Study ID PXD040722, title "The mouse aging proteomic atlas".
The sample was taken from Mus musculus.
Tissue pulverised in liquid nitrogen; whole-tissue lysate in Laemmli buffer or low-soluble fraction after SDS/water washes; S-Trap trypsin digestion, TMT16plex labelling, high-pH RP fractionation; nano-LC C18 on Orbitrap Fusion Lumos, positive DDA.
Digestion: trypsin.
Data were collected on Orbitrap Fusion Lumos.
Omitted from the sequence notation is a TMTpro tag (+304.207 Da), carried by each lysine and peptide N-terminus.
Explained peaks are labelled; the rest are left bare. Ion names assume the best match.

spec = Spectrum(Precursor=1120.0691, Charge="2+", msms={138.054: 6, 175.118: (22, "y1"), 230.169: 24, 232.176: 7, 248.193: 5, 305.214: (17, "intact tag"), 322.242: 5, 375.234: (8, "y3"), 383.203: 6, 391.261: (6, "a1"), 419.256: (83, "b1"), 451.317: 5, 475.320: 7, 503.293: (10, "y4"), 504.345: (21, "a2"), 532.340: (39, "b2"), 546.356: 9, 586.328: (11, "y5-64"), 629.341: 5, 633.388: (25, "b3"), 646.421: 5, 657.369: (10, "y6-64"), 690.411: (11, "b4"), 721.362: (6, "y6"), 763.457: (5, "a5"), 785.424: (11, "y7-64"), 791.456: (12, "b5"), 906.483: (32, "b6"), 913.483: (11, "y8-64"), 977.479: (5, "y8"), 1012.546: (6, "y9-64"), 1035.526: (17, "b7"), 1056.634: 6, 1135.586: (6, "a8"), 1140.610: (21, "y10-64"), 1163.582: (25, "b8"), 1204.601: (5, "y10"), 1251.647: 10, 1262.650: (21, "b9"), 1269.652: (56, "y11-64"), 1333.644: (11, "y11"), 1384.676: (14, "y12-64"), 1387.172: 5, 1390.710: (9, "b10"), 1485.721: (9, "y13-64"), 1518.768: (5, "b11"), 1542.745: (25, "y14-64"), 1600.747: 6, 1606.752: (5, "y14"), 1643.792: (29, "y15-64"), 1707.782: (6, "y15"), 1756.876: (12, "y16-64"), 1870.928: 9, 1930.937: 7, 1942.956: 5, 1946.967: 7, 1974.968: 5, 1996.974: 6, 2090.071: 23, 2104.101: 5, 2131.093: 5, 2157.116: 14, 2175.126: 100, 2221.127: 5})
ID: NITGTDEQVQQAM[Oxidation]QSLR
Reliability: high, 99%
Mods: oxidation on M13
Share of listed intensity explained: 68%
Cleavages seen: 14 of 16
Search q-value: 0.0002
Protein match: Pseudouridylate synthase 7 homolog (Pus7, Q91VU7)
Residues: 350-366
Precursor neutral mass: 2238.124 Da